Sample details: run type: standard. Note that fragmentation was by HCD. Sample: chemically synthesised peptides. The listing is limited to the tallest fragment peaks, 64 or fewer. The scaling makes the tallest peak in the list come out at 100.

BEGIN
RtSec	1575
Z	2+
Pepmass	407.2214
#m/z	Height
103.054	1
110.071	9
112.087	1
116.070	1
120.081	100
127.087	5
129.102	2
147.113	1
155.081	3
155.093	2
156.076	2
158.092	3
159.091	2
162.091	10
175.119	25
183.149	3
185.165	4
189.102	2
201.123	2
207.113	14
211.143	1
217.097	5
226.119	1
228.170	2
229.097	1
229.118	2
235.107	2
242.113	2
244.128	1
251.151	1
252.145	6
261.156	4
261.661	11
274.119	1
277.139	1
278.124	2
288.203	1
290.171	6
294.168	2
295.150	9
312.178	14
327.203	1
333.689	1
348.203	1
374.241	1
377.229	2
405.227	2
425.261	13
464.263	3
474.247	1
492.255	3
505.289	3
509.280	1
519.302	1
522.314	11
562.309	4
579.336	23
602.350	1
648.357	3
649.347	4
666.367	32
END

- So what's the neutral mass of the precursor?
  Multiplying (m/z − 1.00728) by 2 gives a neutral mass of 812.428 Da.

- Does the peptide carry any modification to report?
  The answer is no.

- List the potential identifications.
  FSGPLHR
Probability: 99%

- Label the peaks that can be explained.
  immonium F at 120.081; y6+ at 666.367; y1+ at 175.119; y5+ at 579.336; a2+ at 207.113; y2+ at 312.178; y3+ at 425.261; y4+ at 522.314; y4++ at 261.661; immonium H at 110.071; y2-NH3+ at 295.150; y5++ at 290.171; internal GP-CO at 127.087; b2-H2O+ at 217.097; y6-NH3+ at 649.347; y5-NH3+ at 562.309; internal GP at 155.081; internal PL-CO at 183.149; y6-H2O+ at 648.357; y1-NH3+ at 158.092; y4-NH3+ at 505.289; internal SGP at 242.113; b2+ at 235.107; internal GPLH at 405.227; y2-H2O+ at 294.168; internal PL at 211.143; internal LH at 251.151; b3-H2O+ at 274.119; internal PLH at 348.203; immonium R-NH3 at 112.087; y6++ at 333.689

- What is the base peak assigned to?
  At m/z 120.081 the ion is immonium F, which denotes the immonium ion of phenylalanine.

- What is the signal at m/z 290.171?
  The m/z 290.171 peak is y5++, meaning the last 5 residues (GPLHR), charge 2+.